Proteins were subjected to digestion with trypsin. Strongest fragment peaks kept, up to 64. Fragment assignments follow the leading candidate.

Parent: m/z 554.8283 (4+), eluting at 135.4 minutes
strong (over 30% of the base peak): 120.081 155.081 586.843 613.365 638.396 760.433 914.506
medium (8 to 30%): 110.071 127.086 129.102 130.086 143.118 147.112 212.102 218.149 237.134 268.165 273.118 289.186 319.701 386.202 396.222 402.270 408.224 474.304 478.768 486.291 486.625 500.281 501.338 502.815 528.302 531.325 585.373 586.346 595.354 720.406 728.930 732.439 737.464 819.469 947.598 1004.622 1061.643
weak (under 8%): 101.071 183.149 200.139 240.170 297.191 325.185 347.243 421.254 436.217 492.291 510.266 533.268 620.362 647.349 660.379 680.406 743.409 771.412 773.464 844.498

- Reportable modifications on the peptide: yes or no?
  No modifications to list.

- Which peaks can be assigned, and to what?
  y1 +K (147.112); y2 +A (218.149); y3 +A (289.186); y4 +I (402.270); y5 +V (501.338); y6 +H (638.396); y6^2 (319.701); y7 +V (737.464); y9 +PL (947.598); y9^2 (474.304); y10 +G (1004.622); y10^2 (502.815); y11 +G (1061.643); y11^2 (531.325); y12^2 +Q (595.354); y14^2 +GL (680.406); y15^2 +P (728.930); y15^3 (486.291); b5 (500.281); b6 +I (613.365); b7 +F (760.433); b9 +PG (914.506); y1-H2O (129.102); y1-NH3 (130.086); y2-H2O (200.139); y12-NH3^2 (586.843); b3-NH3 (325.185); b7-NH3 (743.409); a6 (585.373); a7 (732.439); internal PG-CO (127.086); internal PG (155.081); internal GGP (212.102); internal VH (237.134); internal PGL (268.165); internal NSA (273.118); internal NSAI (386.202); internal PGLQ (396.222); internal HVIA (421.254); internal PGLQGG (510.266); Imm-Q (101.071); Imm-H (110.071); Imm-F (120.081); y15^3+i (486.625)

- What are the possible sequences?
  KVNSAIFPGLQGGPLVHVIAAK
Certainty: 99%
Could also be: none in contention

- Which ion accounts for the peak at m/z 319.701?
  m/z 319.701 is due to y6^2, that is, the last 6 residues (HVIAAK), charge 2+.